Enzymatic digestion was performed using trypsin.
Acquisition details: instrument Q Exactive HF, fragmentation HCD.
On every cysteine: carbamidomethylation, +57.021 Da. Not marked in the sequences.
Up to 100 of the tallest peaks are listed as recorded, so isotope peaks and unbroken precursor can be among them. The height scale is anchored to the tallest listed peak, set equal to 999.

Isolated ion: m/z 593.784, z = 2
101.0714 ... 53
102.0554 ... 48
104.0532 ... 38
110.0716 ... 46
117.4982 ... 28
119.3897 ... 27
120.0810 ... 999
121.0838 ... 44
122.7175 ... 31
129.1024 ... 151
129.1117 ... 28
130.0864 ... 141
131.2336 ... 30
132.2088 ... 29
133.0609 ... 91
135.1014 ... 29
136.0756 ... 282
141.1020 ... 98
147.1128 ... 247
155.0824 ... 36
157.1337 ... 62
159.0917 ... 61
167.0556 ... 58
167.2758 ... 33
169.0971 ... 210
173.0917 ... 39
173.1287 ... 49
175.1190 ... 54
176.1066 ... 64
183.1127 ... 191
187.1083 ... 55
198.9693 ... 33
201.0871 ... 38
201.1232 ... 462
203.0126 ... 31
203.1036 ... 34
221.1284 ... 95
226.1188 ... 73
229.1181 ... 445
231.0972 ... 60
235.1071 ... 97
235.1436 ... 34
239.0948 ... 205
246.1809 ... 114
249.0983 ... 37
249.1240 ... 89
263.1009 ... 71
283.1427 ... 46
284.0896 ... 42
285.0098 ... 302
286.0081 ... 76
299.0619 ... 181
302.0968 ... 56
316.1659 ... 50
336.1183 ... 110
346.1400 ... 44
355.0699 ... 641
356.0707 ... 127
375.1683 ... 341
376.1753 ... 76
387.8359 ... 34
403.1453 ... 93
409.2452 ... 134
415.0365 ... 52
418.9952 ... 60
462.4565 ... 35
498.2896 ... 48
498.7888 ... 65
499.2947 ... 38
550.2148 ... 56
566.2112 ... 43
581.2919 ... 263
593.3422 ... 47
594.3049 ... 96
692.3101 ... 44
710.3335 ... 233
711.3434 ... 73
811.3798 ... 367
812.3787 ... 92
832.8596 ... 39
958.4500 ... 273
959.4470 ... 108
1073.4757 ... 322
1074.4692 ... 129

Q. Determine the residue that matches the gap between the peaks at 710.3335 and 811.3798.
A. The match is threonine (T): gap 101.0463, residue mass 101.0477.

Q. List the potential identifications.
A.
1. IDFTEGDYVK, high, 99%

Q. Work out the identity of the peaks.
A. 147.1128 y1; 246.1809 y2; 409.2452 y3; 581.2919 y5; 710.3335 y6; 811.3798 y7; 958.4500 y8; 1073.4757 y9; 229.1181 b2; 129.1024 y1-H2O; 130.0864 y1-NH3; 201.1232 a2; 203.1036 TE-CO internal; 221.1284 FT-CO internal; 231.0972 TE internal; 235.1071 DF-CO internal; 249.1240 FT internal; 263.1009 DF internal; 284.0896 EGD-H2O internal; 302.0968 EGD internal; 336.1183 GDY internal; 403.1453 TEGD internal; 102.0554 E immonium; 120.0810 F immonium; 136.0756 Y immonium; 121.0838 F immonium M+1; 711.3434 y6 M+1; 812.3787 y7 M+1; 959.4470 y8 M+1

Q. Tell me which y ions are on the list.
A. y1, y2, y3, y5, y6, y7, y8 and y9.

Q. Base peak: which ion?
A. The signal at m/z 120.0810 corresponds to F immonium, namely the immonium ion of phenylalanine.

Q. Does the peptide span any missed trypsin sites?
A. There are none.

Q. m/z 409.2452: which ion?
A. m/z 409.2452: y3, the last 3 residues (YVK), charge 1+.